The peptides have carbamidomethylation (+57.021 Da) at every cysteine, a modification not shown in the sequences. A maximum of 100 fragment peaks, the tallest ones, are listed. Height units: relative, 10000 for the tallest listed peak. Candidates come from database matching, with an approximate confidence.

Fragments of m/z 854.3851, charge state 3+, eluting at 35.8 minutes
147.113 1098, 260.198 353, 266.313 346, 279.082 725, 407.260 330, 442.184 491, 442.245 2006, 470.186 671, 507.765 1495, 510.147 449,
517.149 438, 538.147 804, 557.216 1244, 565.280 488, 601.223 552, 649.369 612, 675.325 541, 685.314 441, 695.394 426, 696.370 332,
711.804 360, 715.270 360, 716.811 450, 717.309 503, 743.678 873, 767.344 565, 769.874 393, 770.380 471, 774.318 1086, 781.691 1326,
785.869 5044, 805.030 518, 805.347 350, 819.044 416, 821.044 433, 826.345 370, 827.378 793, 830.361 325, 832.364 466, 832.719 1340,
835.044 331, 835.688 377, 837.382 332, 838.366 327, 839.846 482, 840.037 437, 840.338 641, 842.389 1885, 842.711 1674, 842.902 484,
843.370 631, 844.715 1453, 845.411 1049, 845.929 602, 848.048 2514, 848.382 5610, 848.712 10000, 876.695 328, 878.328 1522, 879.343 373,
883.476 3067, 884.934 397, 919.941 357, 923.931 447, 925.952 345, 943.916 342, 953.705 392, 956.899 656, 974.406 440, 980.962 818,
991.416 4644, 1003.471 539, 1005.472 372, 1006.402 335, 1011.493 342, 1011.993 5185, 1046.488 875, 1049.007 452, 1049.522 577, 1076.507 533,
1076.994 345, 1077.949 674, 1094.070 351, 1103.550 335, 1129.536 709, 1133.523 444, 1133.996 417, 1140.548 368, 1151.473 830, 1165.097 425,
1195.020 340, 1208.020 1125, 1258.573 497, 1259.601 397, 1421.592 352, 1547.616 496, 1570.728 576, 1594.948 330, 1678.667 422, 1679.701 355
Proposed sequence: SMNHMNYLPSQEDMPHNQFIK
Match probability: 0.99
Mods: none; Formula: C110H165N31O34S3; Precursor mass error: +1.5 ppm; Matched intensity: 56%; Neutral mass: 2560.133 Da; Residues whose order the peaks leave open: S1-M2, P9-Q11, P15-H16, N17-Q18
Assigned peaks:
147.11: y1
260.20: y2
407.26: y3
649.37: y5
883.48: y7
442.25: y7(2+)
507.77: y8(2+)
1129.54: y9
565.28: y9(2+)
1258.57: y10
1570.73: y13
785.87: y13(2+)
923.93: y15(2+)
980.96: y16(2+)
1046.49: y17(2+)
743.68: y18(3+)
781.69: y19(3+)
470.19: b4
601.22: b5
715.27: b6
878.33: b7
991.42: b8
716.81: b12(2+)
1547.62: b13
774.32: b13(2+)
1678.67: b14
839.85: b14(2+)
956.90: b16(2+)
1077.95: b18(2+)
1151.47: b19(2+)
1208.02: b20(2+)
685.31: y11-NH3(2+)
879.34: b15-H2O(2+)
442.18: a4
848.38: precursor-H2O(3+)
848.71: precursor-NH3(3+)
717.31: b12(2+) isotope

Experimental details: Recorded for this sample: run type: standard. Fragmentation mode: HCD. These are synthetic peptides, not a digest.